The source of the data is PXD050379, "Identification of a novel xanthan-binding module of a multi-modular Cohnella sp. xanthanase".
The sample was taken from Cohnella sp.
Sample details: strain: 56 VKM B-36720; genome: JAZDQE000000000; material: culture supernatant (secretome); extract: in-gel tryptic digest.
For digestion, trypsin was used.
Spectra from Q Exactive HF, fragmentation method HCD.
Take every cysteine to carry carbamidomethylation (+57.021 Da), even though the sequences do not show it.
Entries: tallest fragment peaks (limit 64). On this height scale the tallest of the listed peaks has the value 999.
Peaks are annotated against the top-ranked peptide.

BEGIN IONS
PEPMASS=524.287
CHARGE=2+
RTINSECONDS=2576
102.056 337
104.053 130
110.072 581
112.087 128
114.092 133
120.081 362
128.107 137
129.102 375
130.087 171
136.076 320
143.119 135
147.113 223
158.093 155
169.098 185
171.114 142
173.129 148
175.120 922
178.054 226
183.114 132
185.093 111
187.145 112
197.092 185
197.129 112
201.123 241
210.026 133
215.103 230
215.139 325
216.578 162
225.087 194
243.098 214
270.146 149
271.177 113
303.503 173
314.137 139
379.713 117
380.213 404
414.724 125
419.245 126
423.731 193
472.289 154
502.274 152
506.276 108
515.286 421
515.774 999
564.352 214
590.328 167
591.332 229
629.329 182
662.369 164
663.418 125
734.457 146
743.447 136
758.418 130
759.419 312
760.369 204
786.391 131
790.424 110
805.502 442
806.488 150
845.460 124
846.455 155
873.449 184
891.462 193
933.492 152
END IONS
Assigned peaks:
175.120 y1
419.245 y3
790.424 y6
891.462 y7
629.329 b5
760.369 b6
873.449 b7
158.093 y1-NH3
271.177 y2-NH3
845.460 a7
515.286 parent-H2O++
515.774 parent-NH3++
102.056 imm E
104.053 imm M
112.087 imm R-NH3
Best hit: RTLEEMLR
Probability correct: 99%
Lower-ranked matches: none
Modified residues: none
Calculated monoisotopic mass: 1046.5543 Da
Explained intensity: 31%
Cleavages seen: 5 of 7
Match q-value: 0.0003
Precursor neutral mass: 1046.559 Da